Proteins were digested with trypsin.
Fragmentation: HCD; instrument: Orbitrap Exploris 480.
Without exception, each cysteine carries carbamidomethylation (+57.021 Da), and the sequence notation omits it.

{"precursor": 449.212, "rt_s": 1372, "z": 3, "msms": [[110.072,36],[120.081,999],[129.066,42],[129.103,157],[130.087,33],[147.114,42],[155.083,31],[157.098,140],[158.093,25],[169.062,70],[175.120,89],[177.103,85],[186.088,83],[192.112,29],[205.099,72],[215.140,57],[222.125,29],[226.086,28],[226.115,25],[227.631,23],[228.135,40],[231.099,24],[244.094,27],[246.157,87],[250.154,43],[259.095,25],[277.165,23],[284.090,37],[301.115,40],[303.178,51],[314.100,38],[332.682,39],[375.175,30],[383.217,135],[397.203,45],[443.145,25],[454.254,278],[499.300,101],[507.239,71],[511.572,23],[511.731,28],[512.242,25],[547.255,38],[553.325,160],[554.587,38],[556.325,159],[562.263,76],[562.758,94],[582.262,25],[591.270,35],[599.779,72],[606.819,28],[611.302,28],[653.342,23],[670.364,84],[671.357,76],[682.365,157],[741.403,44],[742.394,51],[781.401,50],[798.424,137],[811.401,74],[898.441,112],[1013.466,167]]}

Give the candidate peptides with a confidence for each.
FGQDSEEVAHAR
Reliability: 0.99

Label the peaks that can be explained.
110.072 [imm H], 120.081 [imm F], 158.093 [y1-NH3], 175.120 [y1], 177.103 [a2], 186.088 [int(GQ)], 192.112 [y3++], 205.099 [b2], 227.631 [y4++], 231.099 [int(EE-CO)], 244.094 [int(QD)], 246.157 [y2], 259.095 [int(EE)], 277.165 [y5++], 301.115 [int(GQD)], 332.682 [y6-H2O++], 383.217 [y3], 397.203 [y7-H2O++], 454.254 [y4], 507.239 [y9++], 553.325 [y5], 562.263 [y10-H2O++], 562.758 [y10-NH3++], 591.270 [y11-NH3++], 599.779 [y11++], 682.365 [y6], 898.441 [y8], 1013.466 [y9]
Probable co-eluting peptide: VGANGPVGAR/2 at m/z 449.25, with 157.098 [b2], 228.135 [b3], 303.178 [y3], 499.300 [y5], 556.325 [y6], 670.364 [y7], 741.403 [y8], 798.424 [y9]